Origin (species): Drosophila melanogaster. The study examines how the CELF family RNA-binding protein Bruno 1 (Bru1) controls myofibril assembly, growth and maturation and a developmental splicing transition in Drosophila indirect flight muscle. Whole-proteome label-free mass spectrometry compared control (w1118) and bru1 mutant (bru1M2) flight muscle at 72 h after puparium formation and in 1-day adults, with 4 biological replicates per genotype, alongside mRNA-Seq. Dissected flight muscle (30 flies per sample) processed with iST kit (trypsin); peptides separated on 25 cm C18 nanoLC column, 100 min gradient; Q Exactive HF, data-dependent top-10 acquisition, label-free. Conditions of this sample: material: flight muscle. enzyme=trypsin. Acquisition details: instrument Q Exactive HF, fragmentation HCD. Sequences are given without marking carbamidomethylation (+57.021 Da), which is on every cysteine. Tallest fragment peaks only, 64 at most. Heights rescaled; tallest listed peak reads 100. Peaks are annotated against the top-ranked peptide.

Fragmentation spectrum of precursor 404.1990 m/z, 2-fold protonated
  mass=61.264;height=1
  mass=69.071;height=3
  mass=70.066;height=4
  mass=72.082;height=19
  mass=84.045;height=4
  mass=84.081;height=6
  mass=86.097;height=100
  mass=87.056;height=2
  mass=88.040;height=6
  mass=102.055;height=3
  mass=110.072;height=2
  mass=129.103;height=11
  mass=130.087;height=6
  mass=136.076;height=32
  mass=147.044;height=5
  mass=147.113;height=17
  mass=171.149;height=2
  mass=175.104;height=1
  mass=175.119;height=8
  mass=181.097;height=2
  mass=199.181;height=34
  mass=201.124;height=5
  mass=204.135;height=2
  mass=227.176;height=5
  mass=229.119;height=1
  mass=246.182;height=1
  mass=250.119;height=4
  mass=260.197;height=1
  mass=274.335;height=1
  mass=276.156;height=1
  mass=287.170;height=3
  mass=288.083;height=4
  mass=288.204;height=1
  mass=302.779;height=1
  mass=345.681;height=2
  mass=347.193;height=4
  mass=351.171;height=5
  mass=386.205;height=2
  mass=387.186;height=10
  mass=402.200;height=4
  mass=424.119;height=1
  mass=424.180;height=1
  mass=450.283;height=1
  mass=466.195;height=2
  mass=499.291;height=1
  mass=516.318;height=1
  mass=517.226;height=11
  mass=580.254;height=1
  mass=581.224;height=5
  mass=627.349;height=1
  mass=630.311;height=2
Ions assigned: 84.081 is immonium K-NH3 | 86.097 is immonium L/I | 88.040 is immonium D | 129.103 is y1-H2O | 130.087 is y1-NH3 | 147.113 is y1 | 199.181 is a2 | 201.124 is ID-CO internal | 227.176 is b2 | 229.119 is ID internal | 287.170 is y3-CH4SO | 288.083 is DDG internal | 351.171 is y3 | 402.200 is y4-CH4SO | 466.195 is y4 | 517.226 is y5-CH4SO | 581.224 is y5 | 630.311 is y6-CH4SO
Matches:
#1 IIDDGM[+15.9949]K (prob. 95%)
Modified residues: oxidation on M6; Formula: C33H58N8O13S; Calculated monoisotopic mass: 806.3844 Da; Mass error: -1.2 ppm; Intensity explained: 64%; Cleavages seen: 4 of 6; Measured neutral mass: 806.383 Da